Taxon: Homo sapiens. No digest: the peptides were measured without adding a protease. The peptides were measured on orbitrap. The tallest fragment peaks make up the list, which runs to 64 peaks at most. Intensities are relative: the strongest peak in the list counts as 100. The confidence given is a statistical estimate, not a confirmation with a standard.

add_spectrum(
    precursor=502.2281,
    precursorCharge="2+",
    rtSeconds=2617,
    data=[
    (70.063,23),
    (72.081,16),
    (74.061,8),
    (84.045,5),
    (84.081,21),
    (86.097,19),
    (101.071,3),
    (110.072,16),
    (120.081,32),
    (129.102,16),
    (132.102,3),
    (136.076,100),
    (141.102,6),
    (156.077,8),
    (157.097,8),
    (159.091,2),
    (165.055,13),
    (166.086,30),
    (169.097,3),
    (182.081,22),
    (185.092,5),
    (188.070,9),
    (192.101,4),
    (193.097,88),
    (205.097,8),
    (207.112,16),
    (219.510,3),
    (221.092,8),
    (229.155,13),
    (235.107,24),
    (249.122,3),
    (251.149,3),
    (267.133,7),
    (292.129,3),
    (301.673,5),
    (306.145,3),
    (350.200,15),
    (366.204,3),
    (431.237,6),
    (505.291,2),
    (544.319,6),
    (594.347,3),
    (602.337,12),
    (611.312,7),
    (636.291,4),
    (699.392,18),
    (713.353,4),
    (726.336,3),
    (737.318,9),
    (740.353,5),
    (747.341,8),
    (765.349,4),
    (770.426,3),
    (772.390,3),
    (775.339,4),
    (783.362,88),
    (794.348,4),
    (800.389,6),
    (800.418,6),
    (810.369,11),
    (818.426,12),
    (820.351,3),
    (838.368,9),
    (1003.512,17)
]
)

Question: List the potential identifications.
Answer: {"GYGDRTSTF": "almost certain, 99%"}

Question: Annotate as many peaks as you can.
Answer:
166.086 y1
267.133 y2
611.312 y5
726.336 y6
783.362 y7
221.092 b2
737.318 b7
838.368 b8
249.122 y2-H2O
765.349 y7-H2O
820.351 b8-H2O
193.097 a2
810.369 a8
74.061 imm T
120.081 imm F
136.076 imm Y